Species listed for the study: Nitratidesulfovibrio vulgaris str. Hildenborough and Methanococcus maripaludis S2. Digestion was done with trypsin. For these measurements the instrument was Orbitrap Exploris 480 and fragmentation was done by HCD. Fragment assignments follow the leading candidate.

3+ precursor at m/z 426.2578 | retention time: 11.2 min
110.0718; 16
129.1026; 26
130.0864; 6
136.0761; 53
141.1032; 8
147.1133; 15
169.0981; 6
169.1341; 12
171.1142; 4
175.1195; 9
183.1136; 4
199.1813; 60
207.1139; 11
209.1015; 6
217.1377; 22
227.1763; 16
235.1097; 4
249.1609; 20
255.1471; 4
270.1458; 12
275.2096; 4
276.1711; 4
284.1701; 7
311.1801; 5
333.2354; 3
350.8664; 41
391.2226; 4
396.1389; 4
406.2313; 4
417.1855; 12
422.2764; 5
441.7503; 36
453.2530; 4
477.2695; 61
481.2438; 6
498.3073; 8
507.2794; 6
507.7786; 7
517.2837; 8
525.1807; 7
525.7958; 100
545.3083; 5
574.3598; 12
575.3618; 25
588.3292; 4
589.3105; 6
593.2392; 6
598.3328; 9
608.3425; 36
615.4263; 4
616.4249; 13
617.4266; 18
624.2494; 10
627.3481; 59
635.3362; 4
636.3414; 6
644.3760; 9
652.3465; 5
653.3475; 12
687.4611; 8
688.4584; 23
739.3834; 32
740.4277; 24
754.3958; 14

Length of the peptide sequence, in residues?
Number of residues: 13.

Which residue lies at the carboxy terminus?
Arginine, written R.

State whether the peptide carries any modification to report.
No modification to report.

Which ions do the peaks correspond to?
  175.12 y1 +R
  598.33 y6
  406.23 y8²⁺ +GR
  441.75 y9²⁺ +A
  477.27 y10²⁺ +A
  525.80 y11²⁺ +P
  350.87 y11³⁺
  227.18 b2 +IL
  255.15 y2-NH3
  207.11 y4-NH3²⁺
  517.28 y11-NH3²⁺
  199.18 a2

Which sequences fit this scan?
ILPAAGRPASAPR, confident, 99%